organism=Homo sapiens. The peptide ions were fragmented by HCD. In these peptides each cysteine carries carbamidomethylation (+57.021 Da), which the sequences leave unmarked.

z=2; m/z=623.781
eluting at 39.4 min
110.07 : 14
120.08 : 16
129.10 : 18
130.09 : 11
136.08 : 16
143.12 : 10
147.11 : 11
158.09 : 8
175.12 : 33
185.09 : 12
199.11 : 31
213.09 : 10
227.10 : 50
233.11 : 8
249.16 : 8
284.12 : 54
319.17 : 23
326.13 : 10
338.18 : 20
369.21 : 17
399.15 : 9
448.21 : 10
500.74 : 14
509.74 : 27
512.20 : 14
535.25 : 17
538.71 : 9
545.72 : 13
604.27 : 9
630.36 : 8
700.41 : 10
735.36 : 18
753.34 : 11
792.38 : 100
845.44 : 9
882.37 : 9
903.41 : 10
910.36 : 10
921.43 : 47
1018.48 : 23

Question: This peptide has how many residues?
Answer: Residue count: 12.

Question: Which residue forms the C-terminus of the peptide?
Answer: Arginine, R.

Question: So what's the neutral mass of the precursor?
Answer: By the relation M = (m/z − 1.00728) × 2, M is 1245.547 Da.

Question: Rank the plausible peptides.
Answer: [+42.0106]-ADPEGLSSESGR, firm

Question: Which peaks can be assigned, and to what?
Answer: 175.12 y1, 319.17 y3, 448.21 y4, 535.25 y5, 735.36 y7, 792.38 y8, 921.43 y9, 1018.48 y10, 509.74 y10++, 326.13 b3, 512.20 b5, 158.09 y1-NH3, 604.27 y6-H2O, 500.74 y10-H2O++, 185.09 int. DP-CO, 199.11 int. PE-CO, 213.09 int. DP, 227.10 int. PE, 284.12 int. PEG, 399.15 int. DPEG